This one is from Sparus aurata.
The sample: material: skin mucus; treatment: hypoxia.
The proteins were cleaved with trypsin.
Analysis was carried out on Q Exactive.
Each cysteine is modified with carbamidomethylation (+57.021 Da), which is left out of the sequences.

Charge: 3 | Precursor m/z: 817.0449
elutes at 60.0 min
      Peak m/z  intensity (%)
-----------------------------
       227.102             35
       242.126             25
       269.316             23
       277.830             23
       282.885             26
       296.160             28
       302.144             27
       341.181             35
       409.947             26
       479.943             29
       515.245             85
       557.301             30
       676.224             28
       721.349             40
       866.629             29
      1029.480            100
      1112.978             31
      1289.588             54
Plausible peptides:
1) PKDPGPEPQDVEMPEEEAANAAK: 0.60
Peak labels: y10 (1029.480), y10 2+ (515.245), b12 (1289.588), b7 (721.349), b3 (341.181), internal PE (227.102)